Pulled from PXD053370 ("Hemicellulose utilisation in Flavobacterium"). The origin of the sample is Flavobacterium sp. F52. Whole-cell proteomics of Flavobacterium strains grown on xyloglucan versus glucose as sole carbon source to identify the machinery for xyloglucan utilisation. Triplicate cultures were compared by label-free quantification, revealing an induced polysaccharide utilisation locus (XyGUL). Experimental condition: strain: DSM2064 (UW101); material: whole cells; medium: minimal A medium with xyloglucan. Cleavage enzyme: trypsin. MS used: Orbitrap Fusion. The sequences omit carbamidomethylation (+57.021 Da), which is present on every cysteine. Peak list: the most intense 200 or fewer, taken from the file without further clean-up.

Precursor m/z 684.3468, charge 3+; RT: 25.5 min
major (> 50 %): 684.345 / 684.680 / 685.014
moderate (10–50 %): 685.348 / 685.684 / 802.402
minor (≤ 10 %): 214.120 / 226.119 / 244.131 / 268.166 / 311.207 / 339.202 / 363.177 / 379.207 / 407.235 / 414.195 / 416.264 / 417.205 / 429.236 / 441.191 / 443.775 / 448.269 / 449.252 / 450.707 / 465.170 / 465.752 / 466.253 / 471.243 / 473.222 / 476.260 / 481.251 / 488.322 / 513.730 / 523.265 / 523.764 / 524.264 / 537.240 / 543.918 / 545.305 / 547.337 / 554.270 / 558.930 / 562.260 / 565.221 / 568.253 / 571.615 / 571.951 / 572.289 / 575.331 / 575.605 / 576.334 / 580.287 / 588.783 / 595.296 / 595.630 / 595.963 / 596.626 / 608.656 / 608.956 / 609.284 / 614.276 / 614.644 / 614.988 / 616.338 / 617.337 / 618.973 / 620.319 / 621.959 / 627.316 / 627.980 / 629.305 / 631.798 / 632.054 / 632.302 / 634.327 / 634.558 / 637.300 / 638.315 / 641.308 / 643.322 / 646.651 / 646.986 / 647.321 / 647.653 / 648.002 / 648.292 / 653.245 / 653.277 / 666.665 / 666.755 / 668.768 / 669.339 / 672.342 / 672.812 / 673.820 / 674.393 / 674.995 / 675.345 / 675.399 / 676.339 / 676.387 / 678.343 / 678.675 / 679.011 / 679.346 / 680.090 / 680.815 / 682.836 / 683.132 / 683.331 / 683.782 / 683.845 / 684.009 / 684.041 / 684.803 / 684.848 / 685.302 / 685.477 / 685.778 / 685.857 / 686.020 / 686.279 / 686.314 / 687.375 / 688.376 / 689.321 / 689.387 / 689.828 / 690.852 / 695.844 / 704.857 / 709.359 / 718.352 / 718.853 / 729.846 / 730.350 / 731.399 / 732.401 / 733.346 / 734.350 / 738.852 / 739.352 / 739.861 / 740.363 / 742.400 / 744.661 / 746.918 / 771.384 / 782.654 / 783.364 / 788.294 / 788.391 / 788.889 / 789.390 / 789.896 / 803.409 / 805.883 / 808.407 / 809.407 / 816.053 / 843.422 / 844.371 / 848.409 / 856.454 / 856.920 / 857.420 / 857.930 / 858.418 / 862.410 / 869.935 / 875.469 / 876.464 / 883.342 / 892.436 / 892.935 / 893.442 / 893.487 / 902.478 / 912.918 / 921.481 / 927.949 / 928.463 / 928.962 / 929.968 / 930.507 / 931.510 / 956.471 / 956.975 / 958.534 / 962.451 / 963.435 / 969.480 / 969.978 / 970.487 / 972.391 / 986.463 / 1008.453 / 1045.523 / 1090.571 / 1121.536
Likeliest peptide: [Delta:H(2)C(2)]-LGAAHVVNSMDKDAAEQIR [80%]
Observed mass: 2050.019 Da
Explained peaks: 416.26 (y3 +QIR); 545.31 (y4 +E); 616.34 (y5 +A); 687.38 (y6 +A); 802.40 (y7 +D); 930.51 (y8 +K); 465.75 (y8(2+)); 1045.52 (y9 +D); 523.27 (y9(2+)); 588.78 (y10(2+) +M); 632.30 (y11(2+) +S); 689.32 (y12(2+) +N); 738.85 (y13(2+) +V); 788.39 (y14(2+) +V); 856.92 (y15(2+) +H); 892.44 (y16(2+) +A); 595.30 (y16(3+)); 927.95 (y17(2+) +A); 618.97 (y17(3+)); 956.47 (y18(2+) +G); 268.17 (b3 +[Delta:H(2)C(2)]-LGA); 339.20 (b4 +A); 476.26 (b5 +H); 575.33 (b6 +V); 674.39 (b7 +V); 875.47 (b9 +NS); 1121.54 (b11 +MD); 718.35 (b14(2+) +KDA); 680.82 (y12-17(2+)); 729.85 (y13-18(2+)); 848.41 (y15-17(2+)); 429.24 (b9-18(2+)); 673.82 (b13-18(2+)); 311.21 (a4); 547.34 (a6); 678.34 (precursor-18(3+)); 678.68 (precursor-17(3+)); 684.35 (precursor(3+)); 244.13 (int(DK)); 379.21 (int(AAHV)); 466.25 (y8(2+) iso1); 523.76 (y9(2+) iso1); 524.26 (y9(2+) iso2); 576.33 (b6 iso1); 595.63 (y16(3+) iso1); 595.96 (y16(3+) iso2); 617.34 (y5 iso1); 675.40 (b7 iso1); 679.01 (precursor-17(3+) iso1); 679.35 (precursor-17(3+) iso2); 684.68 (precursor(3+) iso1); 685.01 (precursor(3+) iso2); 685.35 (precursor(3+) iso3); 688.38 (y6 iso1); 689.83 (y12(2+) iso1); 718.85 (b14(2+) iso1); 730.35 (y13-18(2+) iso1); 739.35 (y13(2+) iso1); 788.89 (y14(2+) iso1); 789.39 (y14(2+) iso2); 789.90 (y14(2+) iso3); 803.41 (y7 iso1); 857.42 (y15(2+) iso1); 892.94 (y16(2+) iso1); 893.44 (y16(2+) iso2); 931.51 (y8 iso1); 956.98 (y18(2+) iso1)